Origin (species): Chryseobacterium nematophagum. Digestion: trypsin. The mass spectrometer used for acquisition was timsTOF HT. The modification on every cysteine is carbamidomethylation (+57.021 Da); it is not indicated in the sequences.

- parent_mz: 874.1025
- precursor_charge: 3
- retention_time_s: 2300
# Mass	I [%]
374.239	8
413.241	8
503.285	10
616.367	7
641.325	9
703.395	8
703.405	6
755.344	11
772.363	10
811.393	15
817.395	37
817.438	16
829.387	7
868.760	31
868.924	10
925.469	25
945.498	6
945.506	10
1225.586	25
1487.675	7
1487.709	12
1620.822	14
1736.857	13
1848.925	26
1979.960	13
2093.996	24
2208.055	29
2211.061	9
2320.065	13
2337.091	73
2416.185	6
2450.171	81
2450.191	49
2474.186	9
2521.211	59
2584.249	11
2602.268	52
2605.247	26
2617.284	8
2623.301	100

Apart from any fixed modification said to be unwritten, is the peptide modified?
No, nothing to report.

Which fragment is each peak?
374.239	y3
413.241	b4
503.285	y4
616.367	y5
641.325	b6
703.395	y6
755.344	b7-NH3
772.363	b7
817.395	y21^3+
817.438	y7
829.387	b15-H2O^2+
945.498	y8
1225.586	y21^2+
1487.709	b13
1620.822	y14
1848.925	y16
1979.960	y17
2093.996	y18
2208.055	y19
2320.065	y20-NH3
2337.091	y20
2450.171	y21
2474.186	b22
2521.211	y22

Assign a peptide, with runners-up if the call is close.
VALENNMLDTKEESTQNSLENIK
Reliability: 99%
Also possible: none found